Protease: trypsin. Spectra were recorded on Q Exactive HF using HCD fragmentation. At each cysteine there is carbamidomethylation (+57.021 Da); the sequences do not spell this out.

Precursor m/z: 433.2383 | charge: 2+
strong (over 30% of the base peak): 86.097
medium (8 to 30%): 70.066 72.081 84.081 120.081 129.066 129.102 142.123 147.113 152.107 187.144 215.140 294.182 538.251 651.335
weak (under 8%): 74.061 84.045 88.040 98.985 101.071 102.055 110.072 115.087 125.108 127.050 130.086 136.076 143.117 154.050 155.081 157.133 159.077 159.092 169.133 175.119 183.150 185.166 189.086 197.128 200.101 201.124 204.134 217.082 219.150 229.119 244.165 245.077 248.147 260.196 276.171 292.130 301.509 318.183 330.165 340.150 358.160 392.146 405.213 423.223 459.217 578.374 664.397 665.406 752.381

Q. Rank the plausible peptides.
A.
1) LTIDEFK: 99%

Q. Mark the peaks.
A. {"immonium T": 74.061, "immonium E-18": 84.045, "immonium K-17": 84.081, "immonium L/I": 86.097, "immonium D": 88.040, "immonium E": 102.055, "immonium F": 120.081, "y1-18": 129.102, "y1-17": 130.086, "y1": 147.113, "a2": 187.144, "b2-18": 197.128, "internal-ID-28": 201.124, "b2": 215.140, "internal-DE-28": 217.082, "internal-ID": 229.119, "internal-DE": 245.077, "y2-18": 276.171, "y2": 294.182, "internal-TID": 330.165, "internal-IDE-18": 340.150, "internal-IDE": 358.160, "internal-DEF": 392.146, "y3-18": 405.213, "y3": 423.223, "y4": 538.251, "y5": 651.335, "y6": 752.381}